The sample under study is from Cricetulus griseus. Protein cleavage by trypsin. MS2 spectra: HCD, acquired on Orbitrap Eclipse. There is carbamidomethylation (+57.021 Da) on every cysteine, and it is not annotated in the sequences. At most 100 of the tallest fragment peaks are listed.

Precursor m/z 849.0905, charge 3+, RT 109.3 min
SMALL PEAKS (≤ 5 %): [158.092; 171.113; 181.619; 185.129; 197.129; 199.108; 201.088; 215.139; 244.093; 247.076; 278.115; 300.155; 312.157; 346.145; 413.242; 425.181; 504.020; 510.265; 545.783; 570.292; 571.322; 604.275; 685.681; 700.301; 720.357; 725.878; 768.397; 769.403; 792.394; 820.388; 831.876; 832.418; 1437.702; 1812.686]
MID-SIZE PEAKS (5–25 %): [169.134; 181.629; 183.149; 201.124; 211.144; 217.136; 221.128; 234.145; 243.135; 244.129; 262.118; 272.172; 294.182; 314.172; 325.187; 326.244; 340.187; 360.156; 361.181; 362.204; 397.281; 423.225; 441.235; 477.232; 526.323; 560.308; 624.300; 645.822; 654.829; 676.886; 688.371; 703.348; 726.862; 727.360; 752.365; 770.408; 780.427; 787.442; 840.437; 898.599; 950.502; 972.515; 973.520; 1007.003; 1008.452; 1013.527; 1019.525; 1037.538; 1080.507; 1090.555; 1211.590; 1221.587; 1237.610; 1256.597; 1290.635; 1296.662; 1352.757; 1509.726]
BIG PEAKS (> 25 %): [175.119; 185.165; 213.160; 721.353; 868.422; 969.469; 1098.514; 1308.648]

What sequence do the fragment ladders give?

The precursor m/z of 849.0905 at charge 3+ translates to a neutral mass of 2544.250 Da.

y fragments, read from the C-terminus, starting with one water and one proton (19.018):
y2 234.145: +215.127 = maybe K + S; order not shown
y3 362.204: +128.059 = Q
y4 477.232: +115.028 = D
y5 624.300: +147.068 = F
y6 721.353: +97.053 = P
y7 868.422: +147.069 = F
y8 969.469: +101.047 = T
y9 1098.514: +129.045 = E
y10 1211.590: +113.076 = L/I
y11 1308.648: +97.058 = P
y12 1437.702: +129.054 = E
What is left from the last y ion to MH+: 1107.55 = a stretch of undetermined residues

b-ion ladder, read starting at the N-terminus, from a single proton (1.007):
b2 213.160: +212.153 = maybe L/I + V; order not shown
b3 326.244: +113.084 = L/I
b4 397.281: +71.037 = A
b5 526.323: +129.042 = E
b7 787.442: +261.119 = maybe F + N; order not shown
b8 950.502: +163.060 = Y
b9 1037.538: +87.036 = S
b11 1237.610: +200.072 = maybe A + E; order not shown

The complement of y 1437.702 lies 71.02 from b 1037.538: A

Reading, N- to C-terminus: (212.153 Da)LAE(261.119 Da)YSAEPLETFPFDQ(215.127 Da) (unresolved stretches are given as masses). Each L may be isoleucine.

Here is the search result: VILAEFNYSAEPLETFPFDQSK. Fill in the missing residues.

- VI: calculated 212.152, observed 212.153
- FN: calculated 261.111, observed 261.119
- SK: calculated 215.127, observed 215.127
Calculated mass 2544.242 Da; observed 2544.250 Da.

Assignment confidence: secure, 99%
Fragment ions:
234.145  y2
362.204  y3
477.232  y4
624.300  y5
721.353  y6
361.181  y6^2
868.422  y7
969.469  y8
1098.514  y9
1211.590  y10
1308.648  y11
654.829  y11^2
1437.702  y12
213.160  b2
326.244  b3
397.281  b4
526.323  b5
787.442  b7
950.502  b8
1037.538  b9
1237.610  b11
703.348  y6-18
1080.507  y9-18
1290.635  y11-18
645.822  y11-18^2
770.408  b7-17
1019.525  b9-18
1090.555  b10-18
185.165  a2
183.149  int(PL-28)
185.129  int(LA)
201.088  int(AE)
211.144  int(PL)
215.139  int(LE-28)
243.135  int(LE)
244.093  int(DQ)
262.118  int(FN)
278.115  int(NY)
314.172  int(LAE)
340.187  int(EPL)
360.156  int(PFD)
425.181  int(FNY)
441.235  int(PLET)